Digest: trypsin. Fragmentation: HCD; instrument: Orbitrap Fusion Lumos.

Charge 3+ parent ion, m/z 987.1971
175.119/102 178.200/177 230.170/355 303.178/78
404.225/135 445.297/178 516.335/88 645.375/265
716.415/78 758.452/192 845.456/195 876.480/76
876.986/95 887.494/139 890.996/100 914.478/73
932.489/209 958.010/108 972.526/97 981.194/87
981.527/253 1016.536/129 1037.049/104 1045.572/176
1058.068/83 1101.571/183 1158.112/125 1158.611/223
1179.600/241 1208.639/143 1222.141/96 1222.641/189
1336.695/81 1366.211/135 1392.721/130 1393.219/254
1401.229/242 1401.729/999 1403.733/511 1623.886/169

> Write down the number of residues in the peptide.
The peptide has 22 residues.

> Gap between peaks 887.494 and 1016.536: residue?
Difference 129.042, in line with glutamate (E) (residue mass 129.043).

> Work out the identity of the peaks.
175.119 [y1 +R]; 303.178 [y3 +AG]; 404.225 [y4 +T]; 758.452 [y7 +LQI]; 887.494 [y8 +E]; 1016.536 [y9 +E]; 1179.600 [y10 +Y]; 1623.886 [y12 +SK[+229.1629]]; 876.480 [y13^2 +Q]; 958.010 [y14^2 +Y]; 1058.068 [y16^2 +SL]; 445.297 [b2 +SK[+229.1629]]; 516.335 [b3 +A]; 645.375 [b4 +E]; 716.415 [b5 +A]; 845.456 [b6 +E]; 932.489 [b7 +S]; 1045.572 [b8 +L]; 1208.639 [b9 +Y]; 1336.695 [b10 +Q]; 890.996 [b12^2 +SK[+229.1629]]; 972.526 [b13^2 +Y]; 1037.049 [b14^2 +E]; 1101.571 [b15^2 +E]; 1158.112 [b16^2 +L]; 1222.141 [b17^2 +Q]; 914.478 [b7-H2O]; 981.194 [p-H2O^3]; 981.527 [p-NH3^3]; 230.170 [tag ion]; 876.986 [y13^2 13C]; 1158.611 [b16^2 13C]; 1222.641 [b17^2 13C]

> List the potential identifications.
SK[+229.1629]AEAESLYQSK[+229.1629]YEELQITAGR 0.99

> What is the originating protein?
Keratin, type II cytoskeletal 1 (KRT1, P04264, Homo sapiens), residues 365 to 386.